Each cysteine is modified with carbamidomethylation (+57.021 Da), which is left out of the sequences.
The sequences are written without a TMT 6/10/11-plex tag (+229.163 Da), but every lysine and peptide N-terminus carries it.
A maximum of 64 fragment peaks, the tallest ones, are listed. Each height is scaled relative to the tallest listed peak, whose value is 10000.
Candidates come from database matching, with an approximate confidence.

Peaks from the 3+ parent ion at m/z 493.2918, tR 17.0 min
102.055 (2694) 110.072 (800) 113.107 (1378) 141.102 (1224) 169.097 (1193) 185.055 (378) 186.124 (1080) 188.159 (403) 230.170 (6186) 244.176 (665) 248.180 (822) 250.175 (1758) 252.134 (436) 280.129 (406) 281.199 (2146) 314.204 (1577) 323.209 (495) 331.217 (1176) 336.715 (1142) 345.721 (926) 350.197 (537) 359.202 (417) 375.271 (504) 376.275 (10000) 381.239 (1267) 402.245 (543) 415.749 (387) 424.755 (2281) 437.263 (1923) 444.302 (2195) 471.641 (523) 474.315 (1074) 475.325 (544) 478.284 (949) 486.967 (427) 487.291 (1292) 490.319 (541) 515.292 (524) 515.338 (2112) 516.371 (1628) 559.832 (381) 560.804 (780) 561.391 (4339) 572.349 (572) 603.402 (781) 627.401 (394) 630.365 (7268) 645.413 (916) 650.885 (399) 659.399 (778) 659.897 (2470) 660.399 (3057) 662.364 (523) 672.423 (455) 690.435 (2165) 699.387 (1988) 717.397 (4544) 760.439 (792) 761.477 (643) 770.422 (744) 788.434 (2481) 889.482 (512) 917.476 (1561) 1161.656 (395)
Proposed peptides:
- TALDSNRNK with an M+1 precursor	leaning, 75%
Measured neutral mass: 1476.854 Da (M+1 peak)
Assignments:
intact tag 230.170
b1 331.217
y1 376.275
y2 490.319
b3 515.338
b4 630.365
b5-H2O 699.387
b5 717.397

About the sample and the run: The sample derives from Eriocheir sinensis. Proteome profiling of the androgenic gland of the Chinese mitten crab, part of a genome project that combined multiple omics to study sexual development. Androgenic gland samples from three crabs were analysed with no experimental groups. Sample conditions: material: androgenic gland. The peptides come from proteins digested with trypsin. Instrument: Q Exactive HF; fragmentation: HCD.